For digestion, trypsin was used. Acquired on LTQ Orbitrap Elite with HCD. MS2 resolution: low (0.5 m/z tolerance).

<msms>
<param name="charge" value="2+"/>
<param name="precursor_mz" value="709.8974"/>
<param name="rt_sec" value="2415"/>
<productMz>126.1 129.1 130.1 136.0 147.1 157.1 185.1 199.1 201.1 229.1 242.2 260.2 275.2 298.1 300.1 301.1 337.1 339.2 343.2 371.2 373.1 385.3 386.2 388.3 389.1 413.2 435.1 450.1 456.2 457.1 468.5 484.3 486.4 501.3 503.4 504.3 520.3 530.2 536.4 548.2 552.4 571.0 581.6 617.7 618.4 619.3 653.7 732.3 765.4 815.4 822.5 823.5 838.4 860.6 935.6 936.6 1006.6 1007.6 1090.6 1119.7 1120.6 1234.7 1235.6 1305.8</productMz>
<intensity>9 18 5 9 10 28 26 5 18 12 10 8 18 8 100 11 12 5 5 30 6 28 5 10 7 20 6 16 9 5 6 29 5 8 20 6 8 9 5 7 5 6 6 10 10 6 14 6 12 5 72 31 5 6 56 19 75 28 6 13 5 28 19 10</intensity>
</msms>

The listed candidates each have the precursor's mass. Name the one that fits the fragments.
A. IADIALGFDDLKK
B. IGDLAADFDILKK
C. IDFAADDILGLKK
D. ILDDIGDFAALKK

The answer is A, IADIALGFDDLKK. b and y ions matched to peaks: 19 for A, 6 for B, 7 for C and 8 for D.

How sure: 99%
Matched peaks:
129.1  y1-H2O
147.1  y1
157.1  a2
185.1  b2
275.2  y2
300.1  b3
371.2  y3-NH3
385.3  a4
388.3  y3
413.2  b4
456.2  a5
468.5  y8++
484.3  b5
486.4  y4-NH3
503.4  y4
504.3  y4 isotope
618.4  y5
653.7  y12++
765.4  y6
822.5  y7
823.5  y7 isotope
935.6  y8
936.6  y8 isotope
1006.6  y9
1007.6  y9 isotope
1119.7  y10
1120.6  y10 isotope
1234.7  y11
1235.6  y11 isotope
1305.8  y12